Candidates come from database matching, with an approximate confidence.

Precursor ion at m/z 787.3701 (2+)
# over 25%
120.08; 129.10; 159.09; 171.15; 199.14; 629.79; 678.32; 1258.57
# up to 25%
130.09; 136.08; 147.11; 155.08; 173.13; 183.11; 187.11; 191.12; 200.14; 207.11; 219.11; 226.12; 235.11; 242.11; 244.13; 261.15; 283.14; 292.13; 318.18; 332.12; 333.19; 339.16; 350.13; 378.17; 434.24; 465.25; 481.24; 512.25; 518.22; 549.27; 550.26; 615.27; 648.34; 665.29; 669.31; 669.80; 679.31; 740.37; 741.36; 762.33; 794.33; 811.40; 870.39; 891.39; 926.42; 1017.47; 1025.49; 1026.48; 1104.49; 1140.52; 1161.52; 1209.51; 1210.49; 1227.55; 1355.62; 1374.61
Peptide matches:
- FAPPGSFEFEFGNK - 99%
Modifications: none
Chemical formula: C76H100N16O21
Calculated mass: 1572.7249 Da
Mass error: +0.5 ppm
Explained intensity: 50%
Cleavages seen: 11 of 13
Precursor neutral mass: 1572.726 Da
Order taken from the database: F1-A2, F9-E10
Interpreted peaks: imm F at 120.08 | y1-H2O at 129.10 | y1-NH3 at 130.09 | y1 at 147.11 | int(PG) at 155.08 | a2 at 191.12 | int(SF-CO) at 207.11 | b2 at 219.11 | int(SF) at 235.11 | int(PGS) at 242.11 | y2-NH3 at 244.13 | y2 at 261.15 | int(GSF) at 292.13 | y3 at 318.18 | int(PPGS) at 339.16 | y4 at 465.25 | int(PPGSFE) at 615.27 | y11^2 at 629.79 | y12-H2O^2 at 669.31 | y12-NH3^2 at 669.80 | y12^2 at 678.32 | y6 at 741.36 | y7 at 870.39 | y8 at 1017.47 | y9 at 1104.49 | y10 at 1161.52 | y11 at 1258.57 | y12 at 1355.62
Likely interfering peptide: VVFSDVDYVDTWK (2+), giving b2 at 199.14 | y2 at 333.19 | y3 at 434.24 | y4 at 549.27 | y5 at 648.34 | y6 at 811.40 | y7 at 926.42 | y8 at 1025.49 | y9 at 1140.52 | y10 at 1227.55 | y11 at 1374.61

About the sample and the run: Sample origin: Dreissena rostriformis bugensis. Recorded for this sample: material: digestive gland. Enzyme: trypsin. Mass spectrometer: Q Exactive HF-X.